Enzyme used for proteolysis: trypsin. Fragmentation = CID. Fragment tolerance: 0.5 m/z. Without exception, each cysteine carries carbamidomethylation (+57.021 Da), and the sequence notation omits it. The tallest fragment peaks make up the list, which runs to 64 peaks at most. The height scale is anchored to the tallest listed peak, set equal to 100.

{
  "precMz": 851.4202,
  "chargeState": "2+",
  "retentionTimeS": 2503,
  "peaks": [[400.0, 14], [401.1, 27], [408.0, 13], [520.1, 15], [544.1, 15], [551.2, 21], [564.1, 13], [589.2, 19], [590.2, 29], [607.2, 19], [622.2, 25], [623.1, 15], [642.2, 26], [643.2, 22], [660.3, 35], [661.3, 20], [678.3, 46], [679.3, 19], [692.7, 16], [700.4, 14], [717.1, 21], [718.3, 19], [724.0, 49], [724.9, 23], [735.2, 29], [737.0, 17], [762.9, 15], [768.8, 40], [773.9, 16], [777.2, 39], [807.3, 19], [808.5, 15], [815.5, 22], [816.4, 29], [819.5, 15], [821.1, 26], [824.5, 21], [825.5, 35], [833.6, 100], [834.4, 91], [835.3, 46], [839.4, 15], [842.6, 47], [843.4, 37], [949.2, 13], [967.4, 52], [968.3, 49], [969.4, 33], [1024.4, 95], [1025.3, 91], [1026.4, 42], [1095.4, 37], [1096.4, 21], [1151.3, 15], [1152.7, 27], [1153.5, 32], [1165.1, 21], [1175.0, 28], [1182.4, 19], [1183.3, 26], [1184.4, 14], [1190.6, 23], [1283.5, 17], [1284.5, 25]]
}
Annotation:
551.2  y5
622.2  y6
967.4  y9
1024.4  y10
1095.4  y11
1182.4  y12
1283.5  y13
642.2  y13++
724.0  y14++
520.1  b5
607.2  b6
678.3  b7
735.2  b8
1151.3  b12
401.1  b4-H2O
589.2  b6-H2O
660.3  b7-H2O
842.6  prec-H2O++
679.3  b7 M+1
1096.4  y11 M+1
Best hit: GVVYTSAGPTFASESTK
Estimated confidence: 99%
Modifications: none | Calculated mass: 1700.8257 Da | Precursor mass error: +0.1 ppm | Intensity explained: 33% | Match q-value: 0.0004 | Residues the ladder does not order: G1-V3, P9-F11, S13-K17